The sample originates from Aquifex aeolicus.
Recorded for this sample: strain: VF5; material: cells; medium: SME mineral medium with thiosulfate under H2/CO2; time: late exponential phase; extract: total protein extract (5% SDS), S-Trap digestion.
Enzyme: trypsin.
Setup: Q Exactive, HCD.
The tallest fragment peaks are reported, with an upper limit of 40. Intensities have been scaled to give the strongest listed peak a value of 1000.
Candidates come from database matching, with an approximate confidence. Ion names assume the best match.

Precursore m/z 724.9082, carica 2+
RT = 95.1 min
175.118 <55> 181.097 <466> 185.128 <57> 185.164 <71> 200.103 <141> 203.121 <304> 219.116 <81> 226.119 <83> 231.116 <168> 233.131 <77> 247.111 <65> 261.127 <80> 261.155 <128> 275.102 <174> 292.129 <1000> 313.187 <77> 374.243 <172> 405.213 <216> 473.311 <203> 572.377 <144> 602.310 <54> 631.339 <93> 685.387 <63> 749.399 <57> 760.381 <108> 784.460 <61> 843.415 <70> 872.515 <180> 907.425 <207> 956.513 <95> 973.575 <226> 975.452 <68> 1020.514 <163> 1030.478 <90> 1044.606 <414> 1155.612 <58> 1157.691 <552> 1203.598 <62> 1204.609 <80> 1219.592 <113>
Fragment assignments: 261.155 = y2; 374.243 = y3; 473.311 = y4; 572.377 = y5; 872.515 = y8; 973.575 = y9; 1044.606 = y10; 1157.691 = y11; 292.129 = b2; 405.213 = b3; 275.102 = b2-NH3; 185.128 = int LA; 313.187 = int QLA
Proposed sequence: YQLATSNVVVLNK
Certainty: very high
Also possible: none close
Modified residues: none; Formula: C65H109N17O20; Explained intensity: 54%; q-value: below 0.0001; Source protein: Cobalamin synthesis related protein CobW (cobW, O66539); Position in protein: 135-147; Organism: Aquifex aeolicus; Precursor neutral mass: 1447.802 Da